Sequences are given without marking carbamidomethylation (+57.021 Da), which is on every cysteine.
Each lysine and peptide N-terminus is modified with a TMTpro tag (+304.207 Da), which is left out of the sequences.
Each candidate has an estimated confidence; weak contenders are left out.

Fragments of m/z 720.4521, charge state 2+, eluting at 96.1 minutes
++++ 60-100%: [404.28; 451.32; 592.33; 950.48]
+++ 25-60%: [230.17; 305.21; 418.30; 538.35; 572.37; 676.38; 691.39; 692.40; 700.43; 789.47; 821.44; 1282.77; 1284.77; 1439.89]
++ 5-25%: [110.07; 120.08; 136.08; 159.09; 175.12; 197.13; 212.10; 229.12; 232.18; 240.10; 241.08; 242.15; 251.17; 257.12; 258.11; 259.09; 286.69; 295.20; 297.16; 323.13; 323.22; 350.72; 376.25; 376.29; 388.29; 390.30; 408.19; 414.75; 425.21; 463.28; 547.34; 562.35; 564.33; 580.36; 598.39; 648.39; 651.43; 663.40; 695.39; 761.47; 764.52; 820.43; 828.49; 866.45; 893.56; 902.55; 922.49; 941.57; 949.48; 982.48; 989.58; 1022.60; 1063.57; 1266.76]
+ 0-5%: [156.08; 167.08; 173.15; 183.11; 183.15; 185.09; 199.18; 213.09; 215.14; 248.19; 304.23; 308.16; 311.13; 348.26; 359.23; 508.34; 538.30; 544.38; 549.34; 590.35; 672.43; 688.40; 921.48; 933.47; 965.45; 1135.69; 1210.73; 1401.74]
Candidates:
#1 IEEILSK, probability 70%
#2 LEELISK, probability 10%
#3 IEELLSK, probability 10%
#4 LEELLSK, probability 10%
The sequence fits with Ile and with Leu.
Neutral mass: 1438.890 Da
Fragment matches under the best match:
- 451.32: y1 +K
- 538.35: y2 +S
- 651.43: y3 +L
- 764.52: y4 +I
- 893.56: y5 +E
- 1022.60: y6 +E
- 418.30: b1 +I
- 547.34: b2 +E
- 676.38: b3 +E
- 789.47: b4 +I
- 902.55: b5 +L
- 989.58: b6 +S
- 390.30: a1
- 648.39: a3
- 761.47: a4
- 1439.89: prec
- 305.21: tag ion

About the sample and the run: The sample was prepared from Mus musculus. Sample details: material: chondrocytes; extract: total protein (unenriched); fraction: 10. Cleaved with trypsin. Analysis was carried out on Orbitrap Fusion Lumos.